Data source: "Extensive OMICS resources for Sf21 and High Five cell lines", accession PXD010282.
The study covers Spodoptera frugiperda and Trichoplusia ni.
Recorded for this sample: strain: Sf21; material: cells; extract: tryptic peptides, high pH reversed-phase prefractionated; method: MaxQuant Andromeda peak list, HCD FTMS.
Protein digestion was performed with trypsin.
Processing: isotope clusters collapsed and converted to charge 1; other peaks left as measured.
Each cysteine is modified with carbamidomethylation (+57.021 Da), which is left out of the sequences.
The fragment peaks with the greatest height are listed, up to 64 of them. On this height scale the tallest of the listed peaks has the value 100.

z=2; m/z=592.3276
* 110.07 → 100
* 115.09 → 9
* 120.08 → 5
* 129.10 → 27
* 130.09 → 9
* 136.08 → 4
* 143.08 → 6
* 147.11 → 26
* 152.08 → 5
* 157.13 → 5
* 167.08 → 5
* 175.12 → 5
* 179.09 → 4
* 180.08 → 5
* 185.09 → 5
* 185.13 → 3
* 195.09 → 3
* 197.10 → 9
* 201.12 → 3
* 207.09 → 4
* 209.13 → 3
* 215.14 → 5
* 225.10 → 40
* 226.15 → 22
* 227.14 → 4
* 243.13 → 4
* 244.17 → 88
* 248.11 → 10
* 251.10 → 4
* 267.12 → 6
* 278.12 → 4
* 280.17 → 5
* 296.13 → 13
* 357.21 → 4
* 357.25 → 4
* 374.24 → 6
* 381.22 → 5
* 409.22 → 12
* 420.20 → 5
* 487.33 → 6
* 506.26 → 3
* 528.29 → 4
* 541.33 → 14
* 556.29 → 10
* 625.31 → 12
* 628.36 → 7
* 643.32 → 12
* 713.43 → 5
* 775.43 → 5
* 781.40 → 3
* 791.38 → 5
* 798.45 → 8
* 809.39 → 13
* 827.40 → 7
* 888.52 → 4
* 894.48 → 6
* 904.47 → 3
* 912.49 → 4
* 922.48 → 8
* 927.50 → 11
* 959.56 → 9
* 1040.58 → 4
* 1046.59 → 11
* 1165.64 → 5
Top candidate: HSALFSPSLPK
Est. probability: 0.99
Precursor mass error: +0.8 ppm
Intensity explained: 76%
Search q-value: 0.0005
Source protein: Protein anon-37Cs isoform X2 (LOC118281121, A0A9R0DJV7)
Protein positions: 284-294
Organism: Spodoptera frugiperda
Residues the ladder does not order: P7-S8
Ion assignments:
ion	m/z
imm. H	110.07
imm. F	120.08
y1-H2O	129.10
y1-NH3	130.09
y1	147.11
int(AL-CO)	157.13
int(SP-H2O)	167.08
int(SP)	185.09
int(AL)	185.13
a2	197.10
int(SL)	201.12
b2-H2O	207.09
b2	225.10
y2-H2O	226.15
y2-NH3	227.14
y2	244.17
b3-H2O	278.12
b3	296.13
y3	357.25
a4	381.22
b4	409.22
a5	528.29
y5	541.33
b5	556.29
b6-H2O	625.31
y6	628.36
b6	643.32
y7	775.43
b8-H2O	809.39
b8	827.40
y8	888.52
b9-H2O	922.48
y9	959.56
y10	1046.59